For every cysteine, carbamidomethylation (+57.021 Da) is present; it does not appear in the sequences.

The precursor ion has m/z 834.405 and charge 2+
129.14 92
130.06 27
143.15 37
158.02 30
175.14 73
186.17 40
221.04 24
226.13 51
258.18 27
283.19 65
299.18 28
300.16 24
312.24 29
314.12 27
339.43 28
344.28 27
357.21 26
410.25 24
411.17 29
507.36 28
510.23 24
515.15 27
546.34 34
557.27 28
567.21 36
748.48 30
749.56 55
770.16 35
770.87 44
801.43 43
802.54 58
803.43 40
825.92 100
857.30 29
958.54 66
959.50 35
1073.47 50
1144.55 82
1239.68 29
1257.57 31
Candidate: KPGQLADFAETYGDR
Certainty: near certain, 99%
Next best: none found
Monoisotopic mass: 1666.7951 Da
Intensity explained: 37%
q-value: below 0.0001
Neutral mass: 1666.795 Da
Fragment annotation: 158.02 (y1-NH3), 175.14 (y1), 226.13 (b2), 283.19 (b3), 411.17 (b4), 507.36 (b5-NH3), 510.23 (y4), 958.54 (y8), 959.50 (y8 iso1), 1073.47 (y9), 1144.55 (y10), 1239.68 (y11-H2O), 1257.57 (y11)

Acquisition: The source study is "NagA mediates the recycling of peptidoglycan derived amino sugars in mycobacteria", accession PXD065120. Species: Mycolicibacterium smegmatis. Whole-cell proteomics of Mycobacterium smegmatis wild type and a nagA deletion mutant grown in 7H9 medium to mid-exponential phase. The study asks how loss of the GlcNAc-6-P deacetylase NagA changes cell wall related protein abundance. Sample conditions: material: whole cells; medium: Middlebrook 7H9; time: mid-exponential phase (OD600 0.8); genotype: wild type. Proteins were proteolysed with trypsin. Source instrument: Orbitrap Fusion. Low-resolution MS/MS; allow 0.5 m/z on fragment masses.